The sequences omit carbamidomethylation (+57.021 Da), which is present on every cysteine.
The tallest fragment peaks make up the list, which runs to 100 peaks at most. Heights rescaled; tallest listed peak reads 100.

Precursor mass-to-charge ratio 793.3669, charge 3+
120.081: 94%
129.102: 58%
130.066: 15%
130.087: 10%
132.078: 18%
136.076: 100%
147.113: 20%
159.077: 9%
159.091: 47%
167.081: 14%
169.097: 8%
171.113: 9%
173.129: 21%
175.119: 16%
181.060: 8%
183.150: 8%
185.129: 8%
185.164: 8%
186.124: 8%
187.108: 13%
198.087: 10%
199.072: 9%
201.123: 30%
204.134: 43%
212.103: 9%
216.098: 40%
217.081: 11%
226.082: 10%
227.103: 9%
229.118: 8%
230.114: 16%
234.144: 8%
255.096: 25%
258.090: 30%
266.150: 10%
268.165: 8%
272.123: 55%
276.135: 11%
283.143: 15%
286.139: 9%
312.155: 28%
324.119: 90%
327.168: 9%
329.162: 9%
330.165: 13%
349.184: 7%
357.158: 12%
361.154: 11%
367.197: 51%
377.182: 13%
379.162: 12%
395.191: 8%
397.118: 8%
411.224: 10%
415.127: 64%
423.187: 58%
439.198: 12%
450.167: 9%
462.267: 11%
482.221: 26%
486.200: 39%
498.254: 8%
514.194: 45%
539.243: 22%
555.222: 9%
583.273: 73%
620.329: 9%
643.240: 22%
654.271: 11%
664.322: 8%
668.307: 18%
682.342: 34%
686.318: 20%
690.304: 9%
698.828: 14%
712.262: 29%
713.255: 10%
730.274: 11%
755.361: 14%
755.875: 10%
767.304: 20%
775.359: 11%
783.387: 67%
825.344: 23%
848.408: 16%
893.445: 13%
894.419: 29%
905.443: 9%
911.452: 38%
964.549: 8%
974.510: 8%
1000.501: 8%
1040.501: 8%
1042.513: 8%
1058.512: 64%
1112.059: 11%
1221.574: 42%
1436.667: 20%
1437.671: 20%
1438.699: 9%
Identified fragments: 120.081 is F immonium, 129.102 is y1-18, 130.087 is y1-17, 136.076 is Y immonium, 147.113 is y1, 173.129 is internal SL-28, 186.124 is y2-18, 187.108 is y2-17, 198.087 is internal SQ-18, 199.072 is internal ES-18, 201.123 is internal SL, 204.134 is y2, 212.103 is internal QT-18, 216.098 is internal SQ, 217.081 is internal ES, 227.103 is a2, 229.118 is internal VE, 230.114 is internal QT, 255.096 is b2, 258.090 is internal PC, 276.135 is internal FQ, 312.155 is internal ESL-18, 330.165 is internal ESL, 349.184 is y3-18, 357.158 is internal PCV, 367.197 is y3, 377.182 is internal FQT, 379.162 is internal SQY, 397.118 is b3-18, 415.127 is b3, 439.198 is internal QYF, 482.221 is y4, 486.200 is a4, 514.194 is b4, 583.273 is y5, 643.240 is b5, 664.322 is y6-18, 682.342 is y6, 686.318 is internal PCVESL, 712.262 is b6-18, 730.274 is b6, 783.387 is y7, 825.344 is b7-18, 893.445 is y8-18, 894.419 is y8-17, 911.452 is y8, 1040.501 is y9-18, 1058.512 is y9, 1221.574 is y10, 1436.667 is y12, 1437.671 is y12 iso1
Suggested sequence: [Formyl]-EPCVESLVSQYFQTVTDYGK
Certainty: probable
Chemical formula: C105H156N24O37S
Matched intensity: 66%
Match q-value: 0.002
From protein: Apolipoprotein A-II (APOA2, P02652)
Protein positions: 27-46
Species: Homo sapiens
Precursor neutral mass: 2377.079 Da

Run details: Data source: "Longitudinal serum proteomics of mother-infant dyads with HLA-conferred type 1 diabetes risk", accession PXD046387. The biological material was derived from Homo sapiens. Conditions of this sample: material: cord blood serum; clinical group: HLA-conferred type 1 diabetes risk; time: birth. Digestion protease: trypsin. Instrument: Q Exactive HF; fragmentation: HCD.